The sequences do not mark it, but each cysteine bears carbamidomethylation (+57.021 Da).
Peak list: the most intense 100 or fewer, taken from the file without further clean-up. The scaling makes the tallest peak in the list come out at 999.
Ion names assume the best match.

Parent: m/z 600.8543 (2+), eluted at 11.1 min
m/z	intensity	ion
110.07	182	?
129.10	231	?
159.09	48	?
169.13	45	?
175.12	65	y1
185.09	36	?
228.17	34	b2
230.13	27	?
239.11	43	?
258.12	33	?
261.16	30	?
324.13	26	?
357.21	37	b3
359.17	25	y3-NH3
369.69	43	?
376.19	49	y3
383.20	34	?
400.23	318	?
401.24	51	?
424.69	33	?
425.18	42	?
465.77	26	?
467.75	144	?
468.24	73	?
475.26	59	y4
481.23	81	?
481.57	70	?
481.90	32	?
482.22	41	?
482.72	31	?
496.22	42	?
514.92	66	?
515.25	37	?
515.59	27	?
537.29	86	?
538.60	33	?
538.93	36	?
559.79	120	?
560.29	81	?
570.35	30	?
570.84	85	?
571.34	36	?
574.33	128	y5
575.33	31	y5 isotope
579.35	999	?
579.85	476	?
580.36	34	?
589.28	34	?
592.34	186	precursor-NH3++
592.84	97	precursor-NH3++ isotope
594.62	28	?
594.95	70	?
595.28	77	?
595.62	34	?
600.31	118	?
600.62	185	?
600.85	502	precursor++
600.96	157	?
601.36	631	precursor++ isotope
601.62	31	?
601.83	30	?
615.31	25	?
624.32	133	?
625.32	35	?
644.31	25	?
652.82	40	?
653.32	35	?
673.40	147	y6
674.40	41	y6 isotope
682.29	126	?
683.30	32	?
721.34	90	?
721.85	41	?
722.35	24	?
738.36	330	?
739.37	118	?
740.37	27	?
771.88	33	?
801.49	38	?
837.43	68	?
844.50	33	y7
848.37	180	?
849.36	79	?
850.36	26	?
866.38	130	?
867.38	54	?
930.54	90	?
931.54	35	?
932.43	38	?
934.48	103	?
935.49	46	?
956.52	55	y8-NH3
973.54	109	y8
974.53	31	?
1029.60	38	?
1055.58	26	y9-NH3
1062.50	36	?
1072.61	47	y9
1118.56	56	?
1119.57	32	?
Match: KVEK(+43.01)VVVSNR
Probability correct: 0.90
Modified residues: carbamylation on K4; Formula: C51H93N17O16; Precursor error: -3.8 ppm; Explained intensity: 25%; Bond coverage: 8 of 9; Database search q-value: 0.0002; Source protein: Heat shock protein HSP 90-alpha (HSP90AA1, P07900); Residues: 582-591; Organism: Homo sapiens

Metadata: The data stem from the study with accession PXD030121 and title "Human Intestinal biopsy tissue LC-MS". Sample species: Homo sapiens. Proteins were cut into peptides with trypsin. Fragment spectra were generated by HCD and measured on Orbitrap Exploris 480.